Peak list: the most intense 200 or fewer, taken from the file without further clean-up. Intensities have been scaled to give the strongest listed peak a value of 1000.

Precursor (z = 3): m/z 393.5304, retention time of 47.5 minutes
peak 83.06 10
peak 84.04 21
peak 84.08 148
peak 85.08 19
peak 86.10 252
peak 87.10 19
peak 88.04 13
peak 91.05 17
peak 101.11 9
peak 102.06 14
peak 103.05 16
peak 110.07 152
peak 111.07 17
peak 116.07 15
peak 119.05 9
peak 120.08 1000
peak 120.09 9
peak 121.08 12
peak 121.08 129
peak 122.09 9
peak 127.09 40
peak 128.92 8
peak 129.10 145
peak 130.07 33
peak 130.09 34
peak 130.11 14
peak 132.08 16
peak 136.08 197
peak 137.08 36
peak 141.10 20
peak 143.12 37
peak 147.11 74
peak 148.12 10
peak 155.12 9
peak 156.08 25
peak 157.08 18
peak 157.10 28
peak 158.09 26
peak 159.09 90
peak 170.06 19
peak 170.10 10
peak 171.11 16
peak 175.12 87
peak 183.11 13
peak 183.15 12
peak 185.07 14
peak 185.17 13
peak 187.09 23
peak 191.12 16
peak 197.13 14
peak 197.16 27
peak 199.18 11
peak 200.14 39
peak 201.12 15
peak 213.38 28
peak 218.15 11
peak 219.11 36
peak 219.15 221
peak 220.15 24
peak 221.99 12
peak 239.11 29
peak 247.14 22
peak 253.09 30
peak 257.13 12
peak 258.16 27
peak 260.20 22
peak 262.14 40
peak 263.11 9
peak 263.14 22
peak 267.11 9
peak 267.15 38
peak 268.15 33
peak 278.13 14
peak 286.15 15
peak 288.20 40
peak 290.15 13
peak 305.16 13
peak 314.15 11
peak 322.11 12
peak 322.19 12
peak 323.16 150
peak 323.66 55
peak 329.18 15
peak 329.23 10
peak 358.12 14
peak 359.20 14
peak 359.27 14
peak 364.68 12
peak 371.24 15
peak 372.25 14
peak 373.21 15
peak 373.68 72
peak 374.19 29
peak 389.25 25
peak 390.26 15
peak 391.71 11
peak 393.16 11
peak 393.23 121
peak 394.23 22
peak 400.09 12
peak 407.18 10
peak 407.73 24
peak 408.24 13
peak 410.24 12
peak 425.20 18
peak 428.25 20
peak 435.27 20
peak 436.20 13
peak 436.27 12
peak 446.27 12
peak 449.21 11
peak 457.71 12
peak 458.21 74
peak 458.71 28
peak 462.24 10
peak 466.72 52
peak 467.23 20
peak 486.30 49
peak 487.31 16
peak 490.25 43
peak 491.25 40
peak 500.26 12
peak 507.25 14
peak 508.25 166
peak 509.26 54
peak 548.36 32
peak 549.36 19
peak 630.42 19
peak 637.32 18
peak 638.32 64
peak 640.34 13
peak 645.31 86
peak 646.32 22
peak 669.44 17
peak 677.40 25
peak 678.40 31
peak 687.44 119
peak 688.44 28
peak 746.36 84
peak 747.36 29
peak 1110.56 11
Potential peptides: {"FVWTHDAFR": 0.99}
Modifications: none
Precursor error: +2.1 ppm
Measured neutral mass: 1177.569 Da
Fragment assignments: 88.04 (immonium D), 110.07 (immonium H), 111.07 (immonium H+i), 120.08 (immonium F), 121.08 (immonium F+i), 122.09 (immonium F+2i), 158.09 (y1-NH3), 159.09 (immonium W), 175.12 (y1), 191.12 (int AF-CO), 219.11 (int AF), 219.15 (a2), 220.15 (a2+i), 239.11 (int TH), 247.14 (b2), 253.09 (int HD), 258.16 (int VW-CO), 286.15 (int VW), 305.16 (y2-NH3), 314.15 (y5-H2O²⁺), 322.19 (y2), 323.16 (y5²⁺), 323.66 (y5²⁺+i), 364.68 (y6-H2O²⁺), 373.68 (y6²⁺), 374.19 (y6²⁺+i), 425.20 (int WTH), 458.21 (y7-NH3²⁺), 458.71 (y7-NH3²⁺+i), 466.72 (y7²⁺), 467.23 (y7²⁺+i), 490.25 (y4-H2O), 507.25 (y8-H2O²⁺), 508.25 (y4), 509.26 (y4+i), 645.31 (y5), 746.36 (y6), 747.36 (y6+i)

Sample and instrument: Organism: Maribacter sp. MAR_2009_72. Sample details: strain: MAR_2009_72 (DSM 29384); material: cells; medium: HaHa_100V with 0.3 g/L casamino acids; treatment: galactose; dose: 2 g/L; time: harvest at OD600 0.25. Enzyme used for proteolysis: trypsin. Note that the data were acquired on Q Exactive HF with HCD fragmentation.